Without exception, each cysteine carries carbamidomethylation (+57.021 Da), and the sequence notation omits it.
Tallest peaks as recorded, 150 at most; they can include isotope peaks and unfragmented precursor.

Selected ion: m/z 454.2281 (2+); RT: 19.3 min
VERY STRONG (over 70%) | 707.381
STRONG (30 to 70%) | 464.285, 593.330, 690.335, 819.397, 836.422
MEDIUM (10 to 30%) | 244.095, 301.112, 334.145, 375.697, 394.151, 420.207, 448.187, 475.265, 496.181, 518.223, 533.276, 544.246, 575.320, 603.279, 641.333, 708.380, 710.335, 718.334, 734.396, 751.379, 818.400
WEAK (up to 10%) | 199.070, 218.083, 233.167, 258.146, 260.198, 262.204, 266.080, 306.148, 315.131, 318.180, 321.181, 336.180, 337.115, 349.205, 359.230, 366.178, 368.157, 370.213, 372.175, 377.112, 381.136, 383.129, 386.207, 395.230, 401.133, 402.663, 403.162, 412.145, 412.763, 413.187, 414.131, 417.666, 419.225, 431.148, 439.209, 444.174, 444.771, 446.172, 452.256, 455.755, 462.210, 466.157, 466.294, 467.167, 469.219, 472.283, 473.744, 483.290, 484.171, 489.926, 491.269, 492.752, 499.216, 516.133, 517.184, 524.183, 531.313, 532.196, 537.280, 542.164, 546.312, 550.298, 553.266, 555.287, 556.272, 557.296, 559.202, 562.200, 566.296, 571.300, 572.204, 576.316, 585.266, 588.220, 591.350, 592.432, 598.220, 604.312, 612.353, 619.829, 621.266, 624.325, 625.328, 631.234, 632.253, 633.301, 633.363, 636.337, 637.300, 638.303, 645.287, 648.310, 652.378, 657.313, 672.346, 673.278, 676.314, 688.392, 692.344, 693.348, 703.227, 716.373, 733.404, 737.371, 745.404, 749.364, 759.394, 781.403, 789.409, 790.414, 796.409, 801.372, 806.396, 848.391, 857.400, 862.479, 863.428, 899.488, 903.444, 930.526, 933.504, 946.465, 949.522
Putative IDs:
- AENEGFIK: confident
Mods: none; Molecular formula: C40H62N10O14; Error: -3.4 ppm; Measured neutral mass: 906.442 Da; Order not shown by the fragments: G5-F6, I7-K8
Explained peaks: 260.198 is y_2, 315.131 is b_3, 318.180 is internal GFI, 444.174 is b_4, 448.187 is internal NEGF, 464.285 is y_4, 484.171 is b_5-NH3, 575.320 is y_5-H2O, 593.330 is y_5, 631.234 is b_6-NH3, 707.381 is y_6, 708.380 is y_6 isotope, 818.400 is y_7-H2O, 819.397 is y_7-NH3, 836.422 is y_7

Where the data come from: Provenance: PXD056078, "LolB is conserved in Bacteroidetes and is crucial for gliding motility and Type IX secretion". The sample under study is from Flavobacterium johnsoniae. Enzyme: trypsin. Data acquired on timsTOF Pro.